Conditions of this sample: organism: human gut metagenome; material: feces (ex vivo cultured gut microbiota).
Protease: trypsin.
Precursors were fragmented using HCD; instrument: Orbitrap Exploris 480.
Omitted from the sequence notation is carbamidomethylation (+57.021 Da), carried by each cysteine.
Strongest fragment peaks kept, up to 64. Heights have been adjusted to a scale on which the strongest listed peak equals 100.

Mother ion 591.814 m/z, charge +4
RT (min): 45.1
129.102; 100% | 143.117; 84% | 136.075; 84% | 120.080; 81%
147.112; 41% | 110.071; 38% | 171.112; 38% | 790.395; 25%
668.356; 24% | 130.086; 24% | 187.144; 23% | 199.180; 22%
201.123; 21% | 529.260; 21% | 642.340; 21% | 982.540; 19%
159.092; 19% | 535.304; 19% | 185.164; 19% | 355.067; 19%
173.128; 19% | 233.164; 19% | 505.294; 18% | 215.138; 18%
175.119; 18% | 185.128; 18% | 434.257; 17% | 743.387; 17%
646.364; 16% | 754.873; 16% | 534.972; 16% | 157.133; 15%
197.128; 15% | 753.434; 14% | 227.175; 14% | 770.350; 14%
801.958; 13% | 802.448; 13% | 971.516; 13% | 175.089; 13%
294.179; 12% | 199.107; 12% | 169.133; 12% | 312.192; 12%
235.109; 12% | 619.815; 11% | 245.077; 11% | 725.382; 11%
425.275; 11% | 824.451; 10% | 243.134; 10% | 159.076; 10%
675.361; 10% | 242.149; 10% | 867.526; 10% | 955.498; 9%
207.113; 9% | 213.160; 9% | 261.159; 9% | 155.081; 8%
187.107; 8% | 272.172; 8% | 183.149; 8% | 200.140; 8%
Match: KVEGDLTLAAEHEFGVYASTVK [90%]
Explained intensity: 44%; Bonds covered: 10 of 21; Observed mass: 2363.227 Da; Residues the ladder does not order: K1-D5, A9-E13, G15-V16, S19-V21
Peaks accounted for: 129.102 y1-H2O+; 136.075 Imm-Y; 120.080 Imm-F; 147.112 y1+; 110.071 Imm-H; 790.395 b15-H2O++; 668.356 y6+; 130.086 y1-NH3+; 529.260 b5+; 642.340 b6+; 505.294 y5+; 434.257 y4+; 743.387 b7+; 754.873 y14++; 971.516 y9+; 199.107 b4-NH3++; 725.382 b7-H2O+; 824.451 y8+